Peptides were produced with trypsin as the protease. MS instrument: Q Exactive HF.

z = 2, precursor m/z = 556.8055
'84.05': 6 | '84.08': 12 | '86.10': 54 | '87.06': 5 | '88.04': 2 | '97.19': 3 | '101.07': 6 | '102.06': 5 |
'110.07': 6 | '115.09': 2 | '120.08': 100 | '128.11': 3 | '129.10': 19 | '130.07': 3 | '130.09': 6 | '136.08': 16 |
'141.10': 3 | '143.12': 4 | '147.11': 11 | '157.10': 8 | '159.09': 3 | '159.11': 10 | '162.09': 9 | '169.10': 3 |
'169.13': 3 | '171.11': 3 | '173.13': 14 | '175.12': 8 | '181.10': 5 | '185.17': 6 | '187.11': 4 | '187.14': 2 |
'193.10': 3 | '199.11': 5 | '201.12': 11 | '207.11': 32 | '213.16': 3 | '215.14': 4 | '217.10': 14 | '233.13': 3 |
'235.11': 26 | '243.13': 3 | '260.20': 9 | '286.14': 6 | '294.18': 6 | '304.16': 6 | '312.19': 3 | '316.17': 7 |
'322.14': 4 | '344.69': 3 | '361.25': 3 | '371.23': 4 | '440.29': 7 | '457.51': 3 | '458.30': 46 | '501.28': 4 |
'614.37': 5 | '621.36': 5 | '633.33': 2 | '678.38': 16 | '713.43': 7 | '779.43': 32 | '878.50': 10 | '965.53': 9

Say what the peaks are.
84.08 K-17 immonium, 86.10 L/I immonium, 120.08 F immonium, 129.10 y1-18, 130.09 y1-17, 136.08 Y immonium, 147.11 y1, 159.11 int SV-28, 169.10 int SV-18, 171.11 int PT-28, 173.13 int VT-28, 181.10 int PT-18, 187.11 int SV, 187.14 int TL-28, 199.11 int PT, 201.12 int VT, 207.11 a2, 215.14 int TL, 217.10 b2-18, 235.11 b2, 260.20 y2, 294.18 int PTL-18, 312.19 int PTL, 316.17 b3-18, 322.14 int TGY, 361.25 y3, 440.29 y4-18, 458.30 y4, 621.36 y5, 678.38 y6, 779.43 y7, 878.50 y8, 965.53 y9

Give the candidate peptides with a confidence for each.
FSVTGYPTLK - 99%

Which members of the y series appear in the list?
y1, y2, y3, y4, y5, y6, y7, y8 and y9.